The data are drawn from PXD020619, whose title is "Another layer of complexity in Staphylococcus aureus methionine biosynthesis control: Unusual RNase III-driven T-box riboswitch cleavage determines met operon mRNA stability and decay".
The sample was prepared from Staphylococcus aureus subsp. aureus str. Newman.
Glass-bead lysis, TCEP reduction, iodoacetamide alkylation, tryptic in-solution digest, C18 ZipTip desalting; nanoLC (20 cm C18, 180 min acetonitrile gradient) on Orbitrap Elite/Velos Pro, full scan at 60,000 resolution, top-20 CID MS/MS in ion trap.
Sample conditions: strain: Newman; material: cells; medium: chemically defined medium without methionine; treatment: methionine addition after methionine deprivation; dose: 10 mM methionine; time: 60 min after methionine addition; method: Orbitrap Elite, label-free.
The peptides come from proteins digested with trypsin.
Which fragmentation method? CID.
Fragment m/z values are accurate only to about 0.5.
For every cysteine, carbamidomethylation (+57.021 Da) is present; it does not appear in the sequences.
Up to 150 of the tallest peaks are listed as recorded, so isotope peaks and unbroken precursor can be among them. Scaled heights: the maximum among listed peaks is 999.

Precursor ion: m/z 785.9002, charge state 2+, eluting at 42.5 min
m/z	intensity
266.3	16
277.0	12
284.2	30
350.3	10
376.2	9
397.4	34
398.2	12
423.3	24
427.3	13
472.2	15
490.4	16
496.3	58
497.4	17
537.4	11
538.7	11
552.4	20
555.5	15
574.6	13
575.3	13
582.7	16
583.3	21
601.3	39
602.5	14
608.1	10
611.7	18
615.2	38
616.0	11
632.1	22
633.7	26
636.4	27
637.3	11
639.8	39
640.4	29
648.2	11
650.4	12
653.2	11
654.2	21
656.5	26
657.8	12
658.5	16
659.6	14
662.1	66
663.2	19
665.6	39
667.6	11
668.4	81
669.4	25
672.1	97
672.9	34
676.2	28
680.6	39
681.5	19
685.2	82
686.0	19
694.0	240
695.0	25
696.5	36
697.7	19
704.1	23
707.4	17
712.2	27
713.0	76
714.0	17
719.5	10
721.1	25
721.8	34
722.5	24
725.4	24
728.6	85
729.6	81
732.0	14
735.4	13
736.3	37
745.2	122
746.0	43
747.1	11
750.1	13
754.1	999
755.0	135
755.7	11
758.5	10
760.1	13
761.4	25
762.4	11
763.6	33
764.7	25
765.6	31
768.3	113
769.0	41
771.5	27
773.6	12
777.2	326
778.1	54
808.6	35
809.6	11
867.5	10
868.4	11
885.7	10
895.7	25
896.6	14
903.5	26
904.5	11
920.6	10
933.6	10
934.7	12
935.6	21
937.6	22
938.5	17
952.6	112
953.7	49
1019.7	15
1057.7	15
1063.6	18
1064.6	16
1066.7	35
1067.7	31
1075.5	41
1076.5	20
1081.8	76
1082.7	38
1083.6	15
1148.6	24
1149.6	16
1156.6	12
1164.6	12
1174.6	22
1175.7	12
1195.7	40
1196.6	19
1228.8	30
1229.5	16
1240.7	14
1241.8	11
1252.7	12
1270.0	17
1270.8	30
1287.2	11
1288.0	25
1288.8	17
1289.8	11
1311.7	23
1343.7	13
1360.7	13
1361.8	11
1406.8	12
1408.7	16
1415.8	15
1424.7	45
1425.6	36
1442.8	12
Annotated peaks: y2 +HK 284.2, y3 +I 397.4, y4 +V 496.3, y6 +GD 668.4, y8 +LN 895.7, y9 +G 952.6, y11 +M[Oxidation]E 1228.8, y13++ +GT 694.0, b9 903.5, b11 +GD 1075.5, b12 +V 1174.6, b14 +IH 1424.7, y9-NH3 935.6, y12-H2O 1311.7, y13-H2O++ 685.2, b6-H2O 601.3, b8-H2O 771.5, a8 761.4, precursor-H2O++ 777.2, y3 isotope 398.2, y4 isotope 497.4, b6-H2O isotope 602.5, y6 isotope 669.4, y8 isotope 896.6, b9 isotope 904.5, y9 isotope 953.7, b11 isotope 1076.5, b12 isotope 1175.7, b14 isotope 1425.6
Peptide candidates:
1. LAGTM[Oxidation]EGLNGDVIHK (prob. 0.99)
PTMs: oxidation on M5
Theoretical neutral mass: 1569.7821 Da
Matched intensity: 27%
Cleavages seen: 9 of 14
Source protein: S-ribosylhomocysteine lyase (luxS, A6QIX8)
Species: Staphylococcus aureus